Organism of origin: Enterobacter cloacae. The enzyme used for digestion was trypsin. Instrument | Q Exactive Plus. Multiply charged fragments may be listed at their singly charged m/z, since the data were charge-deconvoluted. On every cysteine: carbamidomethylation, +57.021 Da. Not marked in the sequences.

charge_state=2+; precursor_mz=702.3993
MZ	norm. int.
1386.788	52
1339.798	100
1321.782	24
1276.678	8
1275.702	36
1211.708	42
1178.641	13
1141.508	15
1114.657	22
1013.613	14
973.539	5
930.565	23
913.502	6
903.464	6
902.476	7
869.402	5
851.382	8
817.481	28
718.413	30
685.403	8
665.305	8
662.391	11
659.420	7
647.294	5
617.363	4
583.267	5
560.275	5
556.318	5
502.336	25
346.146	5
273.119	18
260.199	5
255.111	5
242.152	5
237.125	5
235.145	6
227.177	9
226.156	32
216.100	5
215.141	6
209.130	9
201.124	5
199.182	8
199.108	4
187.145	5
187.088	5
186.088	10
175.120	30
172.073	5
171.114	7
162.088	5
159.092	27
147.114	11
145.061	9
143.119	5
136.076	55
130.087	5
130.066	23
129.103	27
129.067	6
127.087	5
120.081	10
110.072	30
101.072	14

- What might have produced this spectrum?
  {"KPTM[+15.9949]LVTDLTLR": "99%"}

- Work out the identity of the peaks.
  1211.71 is y11-CH4SO; 1275.70 is y11; 226.16 is b2; 175.12 is y1; 718.41 is y6; 817.48 is y7; 502.34 is y4; 930.57 is y8; 1114.66 is y10-CH4SO; 1178.64 is y10; 209.13 is b2-NH3; 902.48 is b8; 346.15 is int PTM[+15.9949]; 617.36 is y5

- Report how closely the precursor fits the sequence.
  Theoretical m/z = 702.4000, thus error = -1.0 ppm.

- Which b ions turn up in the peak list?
  b2 and b8.